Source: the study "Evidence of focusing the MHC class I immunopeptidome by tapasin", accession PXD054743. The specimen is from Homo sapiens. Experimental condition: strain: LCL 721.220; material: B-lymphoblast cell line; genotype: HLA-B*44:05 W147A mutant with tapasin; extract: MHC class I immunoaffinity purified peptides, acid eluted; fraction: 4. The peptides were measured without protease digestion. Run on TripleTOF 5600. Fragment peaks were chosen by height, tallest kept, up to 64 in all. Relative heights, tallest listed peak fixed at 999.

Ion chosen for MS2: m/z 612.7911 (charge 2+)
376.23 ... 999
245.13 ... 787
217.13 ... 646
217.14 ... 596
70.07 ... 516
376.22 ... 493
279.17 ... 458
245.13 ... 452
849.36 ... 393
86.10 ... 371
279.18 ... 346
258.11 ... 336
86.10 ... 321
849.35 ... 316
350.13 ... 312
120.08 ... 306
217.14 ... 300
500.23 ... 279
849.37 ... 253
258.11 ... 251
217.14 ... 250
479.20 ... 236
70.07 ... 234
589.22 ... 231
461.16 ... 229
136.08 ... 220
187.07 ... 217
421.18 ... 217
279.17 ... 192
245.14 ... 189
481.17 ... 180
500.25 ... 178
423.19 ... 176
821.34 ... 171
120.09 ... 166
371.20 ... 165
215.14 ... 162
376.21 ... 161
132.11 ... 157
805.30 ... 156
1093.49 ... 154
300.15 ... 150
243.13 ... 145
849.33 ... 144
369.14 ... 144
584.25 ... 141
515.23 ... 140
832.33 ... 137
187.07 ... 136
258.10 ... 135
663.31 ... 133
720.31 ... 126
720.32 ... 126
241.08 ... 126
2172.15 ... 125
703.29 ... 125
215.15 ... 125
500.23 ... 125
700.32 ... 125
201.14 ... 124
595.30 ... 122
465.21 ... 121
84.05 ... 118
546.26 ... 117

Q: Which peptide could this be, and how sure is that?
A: LEQEYGEPFL - 0.99

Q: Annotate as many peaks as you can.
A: P immonium (70.07); L/I immonium (86.10); F immonium (120.08); y1+ (132.11); Y immonium (136.08); a2+ (215.14); b2+ (243.13); y2+ (279.17); EYG internal (350.13); b3+ (371.20); y3+ (376.23); QEY internal (421.18); b4+ (500.23); b5+ (663.31); b6-NH3+ (703.29); b6+ (720.32); b7-NH3+ (832.33); b7+ (849.36); b9+ (1093.49)

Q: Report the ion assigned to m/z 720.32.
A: m/z 720.32 corresponds to b6+, i.e. the first 6 residues (LEQEYG), charge 1+.

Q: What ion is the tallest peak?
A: m/z 376.23 is identified as y3+, representing the last 3 residues (PFL), charge 1+.

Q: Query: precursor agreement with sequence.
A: Theory gives m/z 612.7928; the error is then -2.8 ppm.

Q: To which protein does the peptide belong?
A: TERF1-interacting nuclear factor 2 (TINF2, Q9BSI4), residues 135 to 144.